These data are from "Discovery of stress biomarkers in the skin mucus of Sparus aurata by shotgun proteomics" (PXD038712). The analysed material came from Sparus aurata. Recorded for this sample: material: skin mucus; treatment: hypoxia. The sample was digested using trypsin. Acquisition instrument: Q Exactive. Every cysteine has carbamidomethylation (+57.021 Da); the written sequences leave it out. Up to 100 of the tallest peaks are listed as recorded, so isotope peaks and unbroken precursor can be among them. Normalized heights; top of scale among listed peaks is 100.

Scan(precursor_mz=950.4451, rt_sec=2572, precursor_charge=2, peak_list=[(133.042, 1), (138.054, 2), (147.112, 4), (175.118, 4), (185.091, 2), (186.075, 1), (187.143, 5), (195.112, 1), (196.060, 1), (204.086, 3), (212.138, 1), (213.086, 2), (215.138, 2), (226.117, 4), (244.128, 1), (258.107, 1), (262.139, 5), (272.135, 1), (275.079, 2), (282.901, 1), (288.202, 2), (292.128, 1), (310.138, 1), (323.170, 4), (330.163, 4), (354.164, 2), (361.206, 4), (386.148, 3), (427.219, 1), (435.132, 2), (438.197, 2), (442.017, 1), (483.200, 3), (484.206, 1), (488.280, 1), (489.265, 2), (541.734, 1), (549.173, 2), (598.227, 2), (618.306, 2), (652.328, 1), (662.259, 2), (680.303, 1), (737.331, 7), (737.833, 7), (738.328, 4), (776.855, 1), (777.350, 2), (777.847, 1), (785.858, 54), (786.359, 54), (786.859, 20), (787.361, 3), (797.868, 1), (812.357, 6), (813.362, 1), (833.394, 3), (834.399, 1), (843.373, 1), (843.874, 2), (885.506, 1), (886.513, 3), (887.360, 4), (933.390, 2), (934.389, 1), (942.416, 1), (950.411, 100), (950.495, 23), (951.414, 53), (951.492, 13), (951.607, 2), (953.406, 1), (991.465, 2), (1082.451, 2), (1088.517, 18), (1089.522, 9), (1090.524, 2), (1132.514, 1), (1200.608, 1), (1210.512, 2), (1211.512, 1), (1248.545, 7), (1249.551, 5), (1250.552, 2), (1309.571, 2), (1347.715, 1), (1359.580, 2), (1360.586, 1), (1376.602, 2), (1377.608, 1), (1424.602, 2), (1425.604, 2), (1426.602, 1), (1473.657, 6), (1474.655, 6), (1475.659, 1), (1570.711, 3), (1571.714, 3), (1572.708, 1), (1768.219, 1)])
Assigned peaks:
147.11: y1 +K
262.14: y2 +D
361.21: y3 +V
489.27: y4 +Q
618.31: y5 +E
833.39: y7 +SQ
991.47: y9 +SA
1088.52: y10 +P
1248.55: y11 +C
1376.60: y12 +Q
1473.66: y13 +P
737.33: y13++
1570.71: y14 +P
785.86: y14++
843.37: y15++ +D
215.14: b2 +TL
330.16: b3 +D
427.22: b4 +P
652.33: b6 +PQ
812.36: b7 +C
244.13: y2-H2O
1359.58: y12-NH3
776.86: y14-H2O++
777.35: y14-NH3++
187.14: a2
185.09: int(PS)
195.11: int(PP)
213.09: int(DP)
226.12: int(PQ)
258.11: int(QE)
310.14: int(DPP)
323.17: int(PPQ)
386.15: int(PQC)
438.20: int(DPPQ)
483.20: int(PPQC)
133.04: imm C(cam)
484.21: int(PPQC) M+1
737.83: y13++ M+1
738.33: y13++ M+2
777.85: y14-NH3++ M+1
786.36: y14++ M+1
786.86: y14++ M+2
787.36: y14++ M+3
813.36: b7 M+1
834.40: y7 M+1
843.87: y15++ M+1
1089.52: y10 M+1
1090.52: y10 M+2
1249.55: y11 M+1
1250.55: y11 M+2
1360.59: y12-NH3 M+1
1377.61: y12 M+1
1474.66: y13 M+1
1475.66: y13 M+2
1571.71: y14 M+1
1572.71: y14 M+2
Possible sequences:
1) TLDPPQCPSASQEQVDK (confidence 0.99)
PTMs: only the fixed ones
Calculated monoisotopic mass: 1898.8680 Da
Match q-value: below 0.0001
Protein match: DNA helicase (XRCC6, A0A671TZ73)
Residues: 467-483
Protein's organism: Sparus aurata